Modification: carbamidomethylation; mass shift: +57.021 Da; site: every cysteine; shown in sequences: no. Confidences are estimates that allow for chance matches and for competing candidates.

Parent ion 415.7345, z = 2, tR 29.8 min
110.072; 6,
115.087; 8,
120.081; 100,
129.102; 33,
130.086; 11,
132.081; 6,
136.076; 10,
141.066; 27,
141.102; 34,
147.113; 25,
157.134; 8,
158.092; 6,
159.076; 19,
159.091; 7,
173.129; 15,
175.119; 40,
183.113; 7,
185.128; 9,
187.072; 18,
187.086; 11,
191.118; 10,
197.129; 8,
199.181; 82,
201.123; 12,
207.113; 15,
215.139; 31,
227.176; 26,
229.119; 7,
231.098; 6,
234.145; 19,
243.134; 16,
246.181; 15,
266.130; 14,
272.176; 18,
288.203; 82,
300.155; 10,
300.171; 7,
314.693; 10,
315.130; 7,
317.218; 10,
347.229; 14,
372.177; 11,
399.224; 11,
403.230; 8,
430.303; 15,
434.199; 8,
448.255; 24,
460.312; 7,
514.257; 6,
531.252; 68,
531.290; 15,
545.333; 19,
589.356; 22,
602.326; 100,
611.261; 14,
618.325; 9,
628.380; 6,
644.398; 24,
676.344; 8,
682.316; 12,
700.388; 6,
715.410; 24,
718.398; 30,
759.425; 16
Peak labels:
mz,ion
129.102,y1-H2O
130.086,y1-NH3
147.113,y1
159.076,a2
187.072,b2
246.181,y2
317.218,y3
430.303,y4
545.333,y5
644.398,y6
759.425,y7
Best hit: ADVDLAVK
Assignment confidence: 90%
Modified residues: none; Molecular formula: C36H63N9O13; Monoisotopic mass: 829.4545 Da; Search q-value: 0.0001; From protein: Aldehyde dehydrogenase X, mitochondrial (Aldh1b1, Q9CZS1); Measured neutral mass: 829.454 Da

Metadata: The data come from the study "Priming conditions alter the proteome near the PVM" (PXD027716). Source organism: Mus musculus. Sample details: strain: T. gondii ME49 expressing GFP and luciferase; material: bone marrow-derived dendritic cells; treatment: Toxoplasma gondii infection; time: 2 h post-infection. Cleaved with trypsin. Instrument and fragmentation method: Q Exactive HF, HCD.